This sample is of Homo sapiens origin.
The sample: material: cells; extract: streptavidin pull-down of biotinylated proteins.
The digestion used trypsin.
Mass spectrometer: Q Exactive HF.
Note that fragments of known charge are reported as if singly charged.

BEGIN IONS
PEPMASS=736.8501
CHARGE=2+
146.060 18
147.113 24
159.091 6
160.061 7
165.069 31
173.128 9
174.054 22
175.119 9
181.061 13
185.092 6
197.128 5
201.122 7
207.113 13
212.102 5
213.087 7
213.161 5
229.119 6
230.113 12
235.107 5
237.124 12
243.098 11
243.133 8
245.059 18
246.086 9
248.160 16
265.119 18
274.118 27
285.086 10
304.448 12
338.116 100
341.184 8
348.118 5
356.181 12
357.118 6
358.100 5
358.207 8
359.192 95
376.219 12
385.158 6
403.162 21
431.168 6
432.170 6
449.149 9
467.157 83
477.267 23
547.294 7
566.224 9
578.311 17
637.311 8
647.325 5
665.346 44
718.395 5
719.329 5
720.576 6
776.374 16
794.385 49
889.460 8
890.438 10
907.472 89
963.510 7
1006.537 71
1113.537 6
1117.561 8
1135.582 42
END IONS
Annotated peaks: y1 +K 147.11 | y2 +T 248.16 | y3 +Q 376.22 | y4 +T 477.27 | y5 +T 578.31 | y6 +S 665.35 | y7 +E 794.39 | y8 +L 907.47 | y9 +V 1006.54 | y10 +E 1135.58 | b2 +M(ox)W(kyn) 338.12 | b3 +E 467.16 | b4 +V 566.22 | y3-H2O 358.21 | y3-NH3 359.19 | y6-H2O 647.33 | y7-H2O 776.37 | y8-H2O 889.46 | y8-NH3 890.44 | y10-H2O 1117.56 | b2-CH4SO 274.12 | b3-CH4SO 403.16 | b3-H2O 449.15 | int(EV-CO) 201.12 | int(TQ-H2O) 212.10 | int(VL) 213.16 | int(EV) 229.12 | int(TQ) 230.11 | int(LE) 243.13 | imm. W 159.09
Best hit: M(ox)W(kyn)EVLESTTQTK
Estimated confidence: probable
Formula: C62H101N15O24S | Matched intensity: 71% | Cleavages seen: 10 of 11 | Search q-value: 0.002 | Source protein: Spectrin beta chain, non-erythrocytic 1 (SPTBN1, Q01082) | Position in protein: 1361-1372 | Organism: Homo sapiens | Observed mass: 1471.686 Da